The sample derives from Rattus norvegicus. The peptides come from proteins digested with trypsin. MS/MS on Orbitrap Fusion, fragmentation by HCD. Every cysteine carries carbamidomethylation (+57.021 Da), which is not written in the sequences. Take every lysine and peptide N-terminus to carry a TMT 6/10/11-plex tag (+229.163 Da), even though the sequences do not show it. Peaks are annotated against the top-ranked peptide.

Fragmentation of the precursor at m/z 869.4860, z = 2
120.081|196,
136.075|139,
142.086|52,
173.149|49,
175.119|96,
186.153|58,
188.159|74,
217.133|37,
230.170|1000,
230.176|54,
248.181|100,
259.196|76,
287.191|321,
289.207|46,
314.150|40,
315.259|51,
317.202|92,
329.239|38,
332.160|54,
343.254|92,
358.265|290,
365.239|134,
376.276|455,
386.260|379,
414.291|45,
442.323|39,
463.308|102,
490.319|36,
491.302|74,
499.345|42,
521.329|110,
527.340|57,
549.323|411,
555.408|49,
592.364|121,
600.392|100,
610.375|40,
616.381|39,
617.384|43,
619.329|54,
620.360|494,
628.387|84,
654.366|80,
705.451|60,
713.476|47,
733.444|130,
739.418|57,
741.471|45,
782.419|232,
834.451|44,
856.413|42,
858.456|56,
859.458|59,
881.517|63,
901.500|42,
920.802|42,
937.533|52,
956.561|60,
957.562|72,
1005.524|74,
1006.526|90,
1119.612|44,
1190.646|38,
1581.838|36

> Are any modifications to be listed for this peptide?
No modification to report.

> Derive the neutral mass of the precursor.
Computed: 1736.957 Da. Method: (m/z − 1.00728) × 2.

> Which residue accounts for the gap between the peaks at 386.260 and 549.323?
Here the gap is 163.063, a match for tyrosine (Y) with its residue mass of 163.063.

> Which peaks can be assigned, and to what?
{"y1 +K": 376.28, "y2 +D": 491.30, "y3 +Y": 654.37, "y5 +GF": 858.46, "y6 +F": 1005.52, "b1 +G": 287.19, "b2 +V": 386.26, "b3 +Y": 549.32, "b4 +A": 620.36, "b5 +I": 733.44, "b7 +FG": 937.53, "a1": 259.20, "a2": 358.27, "a3": 521.33, "a4": 592.36, "a5": 705.45, "F immonium": 120.08, "Y immonium": 136.08, "tag ion": 230.17, "y5 isotope": 859.46, "y6 isotope": 1006.53}

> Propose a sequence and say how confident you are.
GVYAIFGFYDK
ID confidence: near certain, 99%

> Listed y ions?
y1, y2, y3, y5 and y6.

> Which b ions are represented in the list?
b1, b2, b3, b4, b5 and b7.